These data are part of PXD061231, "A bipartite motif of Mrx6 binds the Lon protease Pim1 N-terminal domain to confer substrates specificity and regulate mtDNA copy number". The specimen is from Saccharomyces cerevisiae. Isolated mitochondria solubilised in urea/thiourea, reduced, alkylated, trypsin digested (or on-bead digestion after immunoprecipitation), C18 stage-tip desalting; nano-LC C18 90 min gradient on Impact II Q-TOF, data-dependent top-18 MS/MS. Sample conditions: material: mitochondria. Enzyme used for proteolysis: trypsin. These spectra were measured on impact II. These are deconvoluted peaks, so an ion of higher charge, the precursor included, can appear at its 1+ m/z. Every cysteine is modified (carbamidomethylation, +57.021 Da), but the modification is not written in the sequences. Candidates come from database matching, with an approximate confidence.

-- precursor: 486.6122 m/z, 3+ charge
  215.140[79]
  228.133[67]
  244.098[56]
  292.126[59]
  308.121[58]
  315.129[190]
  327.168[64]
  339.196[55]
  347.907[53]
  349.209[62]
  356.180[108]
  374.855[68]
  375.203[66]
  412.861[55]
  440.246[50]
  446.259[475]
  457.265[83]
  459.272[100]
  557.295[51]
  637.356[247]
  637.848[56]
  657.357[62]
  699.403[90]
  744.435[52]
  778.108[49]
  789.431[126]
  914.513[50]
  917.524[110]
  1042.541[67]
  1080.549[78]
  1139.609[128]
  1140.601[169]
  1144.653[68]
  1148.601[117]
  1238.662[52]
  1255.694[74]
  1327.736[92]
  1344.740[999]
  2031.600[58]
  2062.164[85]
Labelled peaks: y3 +TTK 349.209 | y4 +P 446.259 | y7 +TLE 789.431 | y8 +K 917.524 | y8^2 459.272 | y10 +NL 1144.653 | y11^2 +E 637.356 | y12 +A 1344.740 | y5-H2O 557.295 | y11-H2O 1255.694 | y12-NH3 1327.736 | int TL 215.140 | int NL 228.133 | int AEN 315.129
Candidate sequences: {"LAENLKTLEPTTK": "very high"}
Modifications: none | Formula: C64H112N16O22 | Monoisotopic mass: 1456.8137 Da | Mass error: +0.7 ppm | Cleavages seen: 7 of 12 | Observed mass: 1456.815 Da | Residues whose order the peaks leave open: N4-L5, T7-E9, T11-K13